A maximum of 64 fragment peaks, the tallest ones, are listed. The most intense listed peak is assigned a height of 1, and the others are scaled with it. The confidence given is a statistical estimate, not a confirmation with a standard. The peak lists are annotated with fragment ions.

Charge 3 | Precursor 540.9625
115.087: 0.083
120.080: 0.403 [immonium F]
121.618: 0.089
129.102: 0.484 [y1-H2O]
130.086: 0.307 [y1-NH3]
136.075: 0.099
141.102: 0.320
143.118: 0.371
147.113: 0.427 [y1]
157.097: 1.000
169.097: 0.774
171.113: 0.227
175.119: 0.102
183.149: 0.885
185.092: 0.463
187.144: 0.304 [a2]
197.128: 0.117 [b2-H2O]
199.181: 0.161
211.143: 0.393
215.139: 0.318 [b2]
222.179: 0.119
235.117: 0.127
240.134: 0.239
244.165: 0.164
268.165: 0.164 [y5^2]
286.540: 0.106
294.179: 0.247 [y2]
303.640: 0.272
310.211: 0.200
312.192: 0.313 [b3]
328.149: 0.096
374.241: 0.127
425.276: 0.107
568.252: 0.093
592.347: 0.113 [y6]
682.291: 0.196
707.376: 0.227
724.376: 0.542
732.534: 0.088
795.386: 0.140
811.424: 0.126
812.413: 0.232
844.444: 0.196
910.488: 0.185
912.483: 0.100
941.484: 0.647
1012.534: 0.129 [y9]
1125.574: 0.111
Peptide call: TLPPSLSWFGAVAFK (confidence 95%)
Elemental formula: C80H117N17O19; Share of listed intensity explained: 26%; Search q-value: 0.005; Organism: Caenorhabditis elegans

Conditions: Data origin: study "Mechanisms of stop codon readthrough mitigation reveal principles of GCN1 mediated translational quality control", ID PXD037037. Species listed for the study: Caenorhabditis elegans and Homo sapiens. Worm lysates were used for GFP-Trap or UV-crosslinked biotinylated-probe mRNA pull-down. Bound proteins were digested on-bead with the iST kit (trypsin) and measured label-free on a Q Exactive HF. The proteins underwent trypsin digestion. MS instrument: Q Exactive HF | fragmentation: HCD.